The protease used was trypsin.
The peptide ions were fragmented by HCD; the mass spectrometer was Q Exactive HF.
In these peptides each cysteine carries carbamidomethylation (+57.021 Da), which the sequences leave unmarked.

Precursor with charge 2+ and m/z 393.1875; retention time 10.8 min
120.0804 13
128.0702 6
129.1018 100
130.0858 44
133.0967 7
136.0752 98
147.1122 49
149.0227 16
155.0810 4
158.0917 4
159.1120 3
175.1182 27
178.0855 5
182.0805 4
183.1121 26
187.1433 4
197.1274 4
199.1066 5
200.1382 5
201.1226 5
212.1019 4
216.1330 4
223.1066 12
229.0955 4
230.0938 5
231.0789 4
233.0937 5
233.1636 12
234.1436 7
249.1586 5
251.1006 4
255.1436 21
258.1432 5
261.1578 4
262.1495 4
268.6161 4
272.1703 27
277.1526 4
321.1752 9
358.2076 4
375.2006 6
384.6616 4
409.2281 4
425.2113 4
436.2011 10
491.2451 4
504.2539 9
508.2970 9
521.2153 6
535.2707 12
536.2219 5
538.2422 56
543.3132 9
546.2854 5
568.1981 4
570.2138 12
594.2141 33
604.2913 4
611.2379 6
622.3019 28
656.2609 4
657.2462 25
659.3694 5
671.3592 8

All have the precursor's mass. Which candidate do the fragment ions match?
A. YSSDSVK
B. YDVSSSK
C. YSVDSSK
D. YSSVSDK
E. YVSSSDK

C

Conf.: 99%
Ions assigned:
- 147.1122: y1
- 234.1436: y2
- 321.1752: y3
- 436.2011: y4
- 535.2707: y5
- 622.3019: y6
- 251.1006: b2
- 129.1018: y1-H2O
- 130.0858: y1-NH3
- 216.1330: y2-H2O
- 604.2913: y6-H2O
- 233.0937: b2-H2O
- 223.1066: a2
- 136.0752: immonium Y